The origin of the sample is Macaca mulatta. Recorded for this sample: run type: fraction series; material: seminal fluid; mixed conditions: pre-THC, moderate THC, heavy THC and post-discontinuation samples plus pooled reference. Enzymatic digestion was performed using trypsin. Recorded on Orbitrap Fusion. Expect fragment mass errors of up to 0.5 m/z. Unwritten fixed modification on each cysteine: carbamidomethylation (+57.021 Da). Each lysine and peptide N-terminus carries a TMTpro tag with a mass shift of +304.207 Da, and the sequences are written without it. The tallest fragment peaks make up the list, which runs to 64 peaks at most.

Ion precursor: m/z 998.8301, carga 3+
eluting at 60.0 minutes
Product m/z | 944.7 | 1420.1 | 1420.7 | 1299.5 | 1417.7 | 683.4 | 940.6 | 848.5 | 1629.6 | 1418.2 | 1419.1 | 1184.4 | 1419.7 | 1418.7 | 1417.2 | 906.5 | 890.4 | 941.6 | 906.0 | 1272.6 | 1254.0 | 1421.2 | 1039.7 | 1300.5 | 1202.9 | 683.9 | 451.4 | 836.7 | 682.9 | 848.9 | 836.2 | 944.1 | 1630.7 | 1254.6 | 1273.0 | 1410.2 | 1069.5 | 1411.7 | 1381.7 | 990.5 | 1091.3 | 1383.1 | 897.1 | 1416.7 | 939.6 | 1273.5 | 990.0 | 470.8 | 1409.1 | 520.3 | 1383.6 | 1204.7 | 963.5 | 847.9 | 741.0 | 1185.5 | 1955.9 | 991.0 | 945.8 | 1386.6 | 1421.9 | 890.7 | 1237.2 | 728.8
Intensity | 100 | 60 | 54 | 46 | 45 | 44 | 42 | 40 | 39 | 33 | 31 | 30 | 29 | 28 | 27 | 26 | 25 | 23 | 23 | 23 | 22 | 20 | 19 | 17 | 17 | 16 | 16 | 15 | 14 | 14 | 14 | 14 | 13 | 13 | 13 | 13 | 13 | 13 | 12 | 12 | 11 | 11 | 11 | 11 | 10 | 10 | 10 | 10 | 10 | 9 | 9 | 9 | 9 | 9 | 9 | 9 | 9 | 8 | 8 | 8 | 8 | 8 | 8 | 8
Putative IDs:
* GCSSNCVDDSQDYYVGKK | 99%
Mods: only the fixed ones
Molecular formula: C108[13C]21H203N27[15N]6O43S2
Theoretical neutral mass: 2993.4681 Da
Backbone bonds with an ion: 11 of 17
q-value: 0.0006
Measured neutral mass: 2993.468 Da
Order taken from the database: G1-C2, S3-V7, G16-K17
Peak labels: 1299.5: b9, 683.4: y6++, 940.6: y3, 848.5: y9++, 1629.6: b12, 1184.4: b8, 906.5: y10++, 941.6: y3 13C, 1272.6: b17++, 1039.7: y4, 1300.5: b9 13C, 1202.9: y5, 451.4: y1, 1630.7: b12 13C, 1069.5: b7, 897.1: b13++ or y10-H2O++, 470.8: y3++, 520.3: y4++, 963.5: y11++, 741.0: y7++, 1185.5: b8 13C, 1955.9: b14, 1386.6: b10, 1237.2: y16++